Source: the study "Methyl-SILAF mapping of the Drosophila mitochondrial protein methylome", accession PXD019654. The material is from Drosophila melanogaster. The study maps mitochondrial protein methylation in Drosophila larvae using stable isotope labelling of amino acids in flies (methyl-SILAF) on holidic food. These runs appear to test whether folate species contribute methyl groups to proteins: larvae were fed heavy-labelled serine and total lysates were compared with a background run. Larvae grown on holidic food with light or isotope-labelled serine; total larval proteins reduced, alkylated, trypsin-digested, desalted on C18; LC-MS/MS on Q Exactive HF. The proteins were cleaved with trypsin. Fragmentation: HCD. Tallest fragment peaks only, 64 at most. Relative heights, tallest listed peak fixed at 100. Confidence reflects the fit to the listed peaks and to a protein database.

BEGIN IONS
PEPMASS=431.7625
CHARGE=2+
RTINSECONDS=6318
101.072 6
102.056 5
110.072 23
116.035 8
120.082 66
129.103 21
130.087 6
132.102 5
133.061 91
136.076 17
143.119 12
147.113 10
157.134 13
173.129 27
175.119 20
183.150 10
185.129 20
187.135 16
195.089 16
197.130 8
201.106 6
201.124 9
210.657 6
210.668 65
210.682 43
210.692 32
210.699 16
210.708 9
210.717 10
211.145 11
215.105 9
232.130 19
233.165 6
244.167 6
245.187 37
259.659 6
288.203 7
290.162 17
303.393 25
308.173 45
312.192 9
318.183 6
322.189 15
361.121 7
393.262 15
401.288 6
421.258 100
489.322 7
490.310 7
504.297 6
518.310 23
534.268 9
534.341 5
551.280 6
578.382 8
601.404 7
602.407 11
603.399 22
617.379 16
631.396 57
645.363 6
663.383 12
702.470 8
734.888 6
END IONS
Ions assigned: 133.061 y1, 232.130 y2, 195.089 b2, 308.173 b3, 421.258 b4, 518.310 b5, 259.659 b5^2, 631.396 b6, 116.035 y1-NH3, 215.105 y2-NH3, 290.162 b3-H2O, 393.262 a4, 603.399 a6, 110.072 H immonium
Top candidate: HGLIPLVN
Certainty: 0.99
Alternatives: -
Formula: C40H67N11O10
Calculated monoisotopic mass: 861.5072 Da
Share of listed intensity explained: 39%
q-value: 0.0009
From protein: Glutamyl-tRNA(Gln) amidotransferase subunit A, mitochondrial (GatA, Q9VE09)
Organism: Drosophila melanogaster
Peptide ends: one end was not made by the enzyme